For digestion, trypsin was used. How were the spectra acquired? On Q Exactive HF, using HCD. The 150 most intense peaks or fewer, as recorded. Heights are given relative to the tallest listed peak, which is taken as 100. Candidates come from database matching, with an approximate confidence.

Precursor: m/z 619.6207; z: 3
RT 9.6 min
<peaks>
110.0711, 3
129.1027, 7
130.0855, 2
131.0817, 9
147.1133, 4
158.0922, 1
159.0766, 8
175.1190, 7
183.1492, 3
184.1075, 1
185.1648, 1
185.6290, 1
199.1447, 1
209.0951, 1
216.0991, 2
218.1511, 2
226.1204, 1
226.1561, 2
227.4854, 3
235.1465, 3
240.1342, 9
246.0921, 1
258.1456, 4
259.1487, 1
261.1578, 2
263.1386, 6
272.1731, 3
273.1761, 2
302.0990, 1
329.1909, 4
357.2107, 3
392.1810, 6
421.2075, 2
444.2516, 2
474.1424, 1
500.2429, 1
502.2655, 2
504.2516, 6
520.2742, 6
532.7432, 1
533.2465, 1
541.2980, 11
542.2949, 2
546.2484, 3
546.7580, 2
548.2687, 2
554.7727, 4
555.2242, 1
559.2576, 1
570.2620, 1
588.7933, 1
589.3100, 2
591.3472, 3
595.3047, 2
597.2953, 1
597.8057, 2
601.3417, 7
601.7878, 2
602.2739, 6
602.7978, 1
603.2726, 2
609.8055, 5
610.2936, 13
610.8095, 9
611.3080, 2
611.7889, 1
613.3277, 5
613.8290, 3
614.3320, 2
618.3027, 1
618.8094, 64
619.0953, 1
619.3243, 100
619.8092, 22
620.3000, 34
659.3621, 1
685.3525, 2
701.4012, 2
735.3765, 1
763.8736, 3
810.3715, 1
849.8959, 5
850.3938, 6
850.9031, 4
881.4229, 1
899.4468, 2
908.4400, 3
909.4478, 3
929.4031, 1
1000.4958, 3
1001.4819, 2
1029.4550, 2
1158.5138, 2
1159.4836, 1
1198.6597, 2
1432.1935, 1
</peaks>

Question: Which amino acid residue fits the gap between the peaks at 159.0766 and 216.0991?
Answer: The gap amounts to 57.0225; the matching residue is glycine (G) at residue mass 57.0215.

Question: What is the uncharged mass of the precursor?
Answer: First m/z − 1.00728, then × 3: 1855.840 Da.

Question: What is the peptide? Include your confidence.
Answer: SAGDGEDPKTETQPPEAK, confident, 99%

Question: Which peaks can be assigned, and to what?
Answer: y1 = 147.1133, y2 = 218.1511, y4 = 444.2516, y5 = 541.2980, y8 = 899.4468, y9 = 1000.4958, y11++ = 613.3277, y14++ = 763.8736, y16++ = 849.8959, b2 = 159.0766, b3 = 216.0991, y1-H2O = 129.1027, y1-NH3 = 130.0855, a2 = 131.0817, int DGE = 302.0990, int PKTETQ = 685.3525, y11++ iso1 = 613.8290, y11++ iso2 = 614.3320, y16++ iso1 = 850.3938, y16++ iso2 = 850.9031

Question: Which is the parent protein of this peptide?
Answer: BAG family molecular chaperone regulator 3 (BAG3, F1MIU2), residues 548 to 565.

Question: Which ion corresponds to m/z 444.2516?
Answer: m/z 444.2516 = y4; the last 4 residues (PEAK), charge 1+.